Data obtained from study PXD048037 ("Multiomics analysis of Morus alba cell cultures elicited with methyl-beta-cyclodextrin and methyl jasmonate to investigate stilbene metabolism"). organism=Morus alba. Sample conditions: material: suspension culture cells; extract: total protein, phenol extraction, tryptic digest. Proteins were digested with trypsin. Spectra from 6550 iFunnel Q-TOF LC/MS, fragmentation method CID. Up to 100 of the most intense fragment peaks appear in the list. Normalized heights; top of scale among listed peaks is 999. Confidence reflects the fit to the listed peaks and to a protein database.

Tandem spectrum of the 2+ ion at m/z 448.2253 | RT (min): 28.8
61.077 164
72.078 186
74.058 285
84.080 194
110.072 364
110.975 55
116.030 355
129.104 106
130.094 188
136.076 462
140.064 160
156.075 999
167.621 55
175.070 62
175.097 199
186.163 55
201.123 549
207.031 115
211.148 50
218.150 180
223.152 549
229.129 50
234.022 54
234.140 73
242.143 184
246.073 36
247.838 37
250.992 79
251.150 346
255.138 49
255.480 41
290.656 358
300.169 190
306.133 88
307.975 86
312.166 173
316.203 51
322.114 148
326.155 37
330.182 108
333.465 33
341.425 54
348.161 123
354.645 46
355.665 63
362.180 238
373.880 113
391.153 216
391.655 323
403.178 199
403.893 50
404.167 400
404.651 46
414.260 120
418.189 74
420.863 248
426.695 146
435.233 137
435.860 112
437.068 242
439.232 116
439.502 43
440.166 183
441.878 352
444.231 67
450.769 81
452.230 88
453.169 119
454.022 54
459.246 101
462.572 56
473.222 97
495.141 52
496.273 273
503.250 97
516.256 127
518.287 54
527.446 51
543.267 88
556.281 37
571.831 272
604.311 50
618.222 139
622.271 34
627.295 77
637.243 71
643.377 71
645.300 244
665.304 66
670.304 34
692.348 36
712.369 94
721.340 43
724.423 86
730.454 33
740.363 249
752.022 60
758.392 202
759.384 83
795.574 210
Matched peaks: Imm-H 110.07, y1 156.08, a2 223.15, b2 251.15, y3 312.17, b3-H2O 362.18, y5 516.26, y6-H2O 627.30, y6 645.30, b7 740.36, y7 758.39
ID: HIEGFGVH (95%)
Mass error: +1.4 ppm | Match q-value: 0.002 | Protein: Catalase (A0A6G8IRL7) | Protein positions: 201-208 | Termini: one end was not made by the enzyme | Stretches of unproven order: G4-F5, G6-V7